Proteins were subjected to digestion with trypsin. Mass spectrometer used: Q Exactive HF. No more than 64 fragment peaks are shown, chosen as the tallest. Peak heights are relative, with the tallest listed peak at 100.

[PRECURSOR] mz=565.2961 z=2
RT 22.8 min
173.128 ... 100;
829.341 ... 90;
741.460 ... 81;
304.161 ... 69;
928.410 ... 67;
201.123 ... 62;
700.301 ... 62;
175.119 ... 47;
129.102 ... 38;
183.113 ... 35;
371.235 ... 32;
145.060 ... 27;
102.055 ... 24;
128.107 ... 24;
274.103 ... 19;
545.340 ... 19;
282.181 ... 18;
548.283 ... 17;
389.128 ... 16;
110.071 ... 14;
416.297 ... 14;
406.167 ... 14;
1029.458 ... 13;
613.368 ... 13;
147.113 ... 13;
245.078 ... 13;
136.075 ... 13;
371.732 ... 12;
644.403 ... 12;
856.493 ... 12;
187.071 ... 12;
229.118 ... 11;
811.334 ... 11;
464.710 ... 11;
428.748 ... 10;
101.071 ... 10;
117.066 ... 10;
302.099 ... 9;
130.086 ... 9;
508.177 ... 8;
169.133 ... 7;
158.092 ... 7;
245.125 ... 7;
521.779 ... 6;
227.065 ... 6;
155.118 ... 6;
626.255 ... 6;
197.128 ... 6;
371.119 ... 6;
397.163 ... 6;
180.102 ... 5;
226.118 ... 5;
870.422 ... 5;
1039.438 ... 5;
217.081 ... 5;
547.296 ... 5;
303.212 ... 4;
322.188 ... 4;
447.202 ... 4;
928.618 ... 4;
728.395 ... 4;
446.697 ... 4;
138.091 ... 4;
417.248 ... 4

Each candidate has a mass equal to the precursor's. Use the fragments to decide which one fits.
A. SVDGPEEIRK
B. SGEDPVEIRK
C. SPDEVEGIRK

Option: B; peptide: SGEDPVEIRK.

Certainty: high
Ion assignments:
| m/z | ion |
|---|---|
| 741.460 | y6 |
| 129.102 | y1-H2O |
| 371.235 | y6++ |
| 145.060 | b2 |
| 102.055 | E immonium |
| 274.103 | b3 |
| 545.340 | y4 |
| 389.128 | b4 |
| 416.297 | y3 |
| 147.113 | y1 |
| 644.403 | y5 |
| 856.493 | y7 |
| 428.748 | y7++ |
| 117.066 | a2 |
| 302.099 | internal-GED |
| 130.086 | y1-NH3 |
| 521.779 | y9++ |
| 371.119 | b4-H2O |
| 303.212 | y2 |